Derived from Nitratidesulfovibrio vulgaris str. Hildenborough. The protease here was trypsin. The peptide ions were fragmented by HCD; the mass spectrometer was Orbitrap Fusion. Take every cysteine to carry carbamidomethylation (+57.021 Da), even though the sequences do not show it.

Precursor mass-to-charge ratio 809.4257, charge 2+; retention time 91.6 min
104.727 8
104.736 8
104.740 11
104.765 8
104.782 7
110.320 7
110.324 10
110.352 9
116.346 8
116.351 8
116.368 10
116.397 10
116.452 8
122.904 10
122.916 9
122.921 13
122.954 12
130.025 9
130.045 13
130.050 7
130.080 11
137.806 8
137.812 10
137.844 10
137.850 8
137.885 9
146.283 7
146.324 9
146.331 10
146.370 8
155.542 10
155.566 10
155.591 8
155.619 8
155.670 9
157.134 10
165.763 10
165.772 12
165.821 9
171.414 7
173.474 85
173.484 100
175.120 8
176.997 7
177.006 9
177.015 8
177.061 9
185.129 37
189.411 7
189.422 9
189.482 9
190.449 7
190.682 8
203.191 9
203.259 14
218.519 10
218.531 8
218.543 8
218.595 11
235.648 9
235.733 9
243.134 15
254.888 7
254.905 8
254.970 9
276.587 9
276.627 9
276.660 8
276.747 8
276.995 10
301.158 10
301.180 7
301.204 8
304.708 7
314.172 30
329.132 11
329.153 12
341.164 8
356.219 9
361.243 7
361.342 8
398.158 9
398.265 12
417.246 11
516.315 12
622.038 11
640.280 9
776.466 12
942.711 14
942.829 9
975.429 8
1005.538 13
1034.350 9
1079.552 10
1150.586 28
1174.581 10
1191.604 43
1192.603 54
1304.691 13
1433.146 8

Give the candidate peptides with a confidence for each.
* LAELGENDFLVLER [confident, 99%]

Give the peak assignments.
1192.603 is y10+ isotope, 1191.604 is y10+, 185.129 is b2+, 314.172 is b3+, 1005.538 is y8+, 1304.691 is y11+, 516.315 is y4+, 776.466 is y6+, 417.246 is y3+, 1174.581 is y10-NH3+, 157.134 is a2+, 175.120 is y1+

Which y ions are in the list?
y1, y3, y4, y6, y8, y10 and y11.

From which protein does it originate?
Amine oxidase, flavin-containing (DVU_0295, Q72FB9), residues 21 to 34.

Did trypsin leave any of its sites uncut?
The peptide contains none.